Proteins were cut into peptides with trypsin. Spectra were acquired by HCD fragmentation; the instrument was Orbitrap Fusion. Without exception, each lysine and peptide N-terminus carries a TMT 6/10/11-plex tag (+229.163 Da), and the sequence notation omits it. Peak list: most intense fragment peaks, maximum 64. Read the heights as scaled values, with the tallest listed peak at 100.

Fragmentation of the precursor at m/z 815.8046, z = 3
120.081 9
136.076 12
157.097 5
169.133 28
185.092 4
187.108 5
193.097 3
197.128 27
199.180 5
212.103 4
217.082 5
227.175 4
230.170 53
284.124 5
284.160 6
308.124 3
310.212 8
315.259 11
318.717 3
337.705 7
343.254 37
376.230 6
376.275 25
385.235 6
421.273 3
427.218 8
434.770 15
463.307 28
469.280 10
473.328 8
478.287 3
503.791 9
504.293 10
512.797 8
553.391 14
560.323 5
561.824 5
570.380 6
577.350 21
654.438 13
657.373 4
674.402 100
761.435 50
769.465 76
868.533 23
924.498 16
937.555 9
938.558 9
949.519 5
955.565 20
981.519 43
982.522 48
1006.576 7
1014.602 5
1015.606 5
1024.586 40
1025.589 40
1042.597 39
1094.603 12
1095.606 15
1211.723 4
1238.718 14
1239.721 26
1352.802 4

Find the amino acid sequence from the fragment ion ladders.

Given a precursor m/z of 815.8046 and a charge of 3+, the neutral mass equals 2444.392 Da.

From the C-terminus, the y series, with water plus one proton (19.018) as its origin:
y1 376.275: +357.257 = K(+229.16)
y2 463.307: +87.032 = S
y3 577.350: +114.043 = N
y4 674.402: +97.052 = P
y5 761.435: +87.033 = S
y6 924.498: +163.063 = Y
y7 981.519: +57.021 = G
y8 1094.603: +113.084 = L/I
The last y ion falls 1350.80 short of MH+, which corresponds to a gap, left open

b ions read from the N-terminal end; the starting point is a proton (1.007):
b1 343.254: +342.247 = L/I with the terminal +229.16
b3 553.391: +210.137 = maybe L/I + P; order not shown
b4 654.438: +101.047 = T
b5 769.465: +115.027 = D
b6 868.533: +99.068 = V
b7 955.565: +87.032 = S
b8 1042.597: +87.032 = S
b10 1238.718: +196.121 = maybe P + V; order not shown

The complement of y 1094.603 lies 113.09 from b 1238.718: L/I

Partial sequence: L{210.137}TDVSS{196.121}LLGYSPNSK. Read L as L or I.

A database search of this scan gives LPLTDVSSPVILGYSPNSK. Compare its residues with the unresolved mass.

210.137: PL, 210.137 by calculation
196.121: PV, 196.121 by calculation
The whole peptide comes to 2444.393 Da, against 2444.392 measured.

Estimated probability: 99%
Identified fragments:
- Y immonium, 136.076
- int(SP-28), 157.097
- int(PV-28), 169.133
- int(SP), 185.092
- int(VS), 187.108
- int(PV), 197.128
- int(IL-28), 199.180
- int(PN), 212.103
- int(TD), 217.082
- int(IL), 227.175
- whole tag, 230.170
- int(SPV), 284.160
- int(GYS), 308.124
- int(PVI), 310.212
- a1, 315.259
- y4^2, 337.705
- b1, 343.254
- y1, 376.275
- int(PLTD), 427.218
- y2, 463.307
- b3, 553.391
- y3-17, 560.323
- y3, 577.350
- b4, 654.438
- y4-17, 657.373
- y4, 674.402
- y5, 761.435
- b5, 769.465
- b6, 868.533
- y6, 924.498
- b7-18, 937.555
- b7-18 13C, 938.558
- b7, 955.565
- y7, 981.519
- y7 13C, 982.522
- a8, 1014.602
- a8 13C, 1015.606
- b8-18, 1024.586
- b8-18 13C, 1025.589
- b8, 1042.597
- y8, 1094.603
- y8 13C, 1095.606
- b10, 1238.718